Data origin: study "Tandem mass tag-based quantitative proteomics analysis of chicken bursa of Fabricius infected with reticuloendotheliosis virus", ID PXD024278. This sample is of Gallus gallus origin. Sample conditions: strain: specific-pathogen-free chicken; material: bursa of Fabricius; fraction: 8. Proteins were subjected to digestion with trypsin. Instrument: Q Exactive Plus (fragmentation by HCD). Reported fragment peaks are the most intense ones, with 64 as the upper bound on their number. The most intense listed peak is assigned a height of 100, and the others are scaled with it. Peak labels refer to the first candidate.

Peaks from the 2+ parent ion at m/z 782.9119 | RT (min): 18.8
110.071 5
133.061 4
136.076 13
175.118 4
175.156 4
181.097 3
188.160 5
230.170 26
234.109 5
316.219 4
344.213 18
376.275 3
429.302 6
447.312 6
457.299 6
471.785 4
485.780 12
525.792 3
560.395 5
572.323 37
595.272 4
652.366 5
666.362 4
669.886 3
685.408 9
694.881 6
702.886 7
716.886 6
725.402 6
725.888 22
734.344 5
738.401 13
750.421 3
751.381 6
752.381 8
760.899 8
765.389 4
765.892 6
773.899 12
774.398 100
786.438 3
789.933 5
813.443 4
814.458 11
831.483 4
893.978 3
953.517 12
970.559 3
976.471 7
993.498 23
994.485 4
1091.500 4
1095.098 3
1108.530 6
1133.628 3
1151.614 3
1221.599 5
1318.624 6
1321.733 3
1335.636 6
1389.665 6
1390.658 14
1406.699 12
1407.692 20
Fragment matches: 133.061 y1; 136.076 imm Y; 230.170 cleaved tag; 234.109 y2; 316.219 a1; 344.213 b1; 429.302 a2; 457.299 b2; 485.780 b6^2+; 525.792 b7-NH3^2+; 572.323 b3; 595.272 y5; 666.362 b9^2+; 685.408 b4; 716.886 b10^2+; 734.344 y6-NH3; 751.381 y6; 773.899 precursor-H2O^2+; 774.398 precursor-NH3^2+; 814.458 b5; 953.517 b6-NH3; 970.559 b6; 976.471 y8-NH3; 993.498 y8; 1091.500 y9-NH3; 1108.530 y9; 1151.614 b8-NH3; 1221.599 y10
Candidates, best first:
- [TMT6plex]-NLDIERPTYTN (prob. 99%)
Modifications: a TMT 6/10/11-plex tag on the N-terminus; Theoretical neutral mass: 1563.8096 Da; Precursor mass error: -0.2 ppm; Intensity explained: 61%; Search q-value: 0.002; Peptide ends: one end was not made by the enzyme; Order not fixed by the main ion series: P7-Y9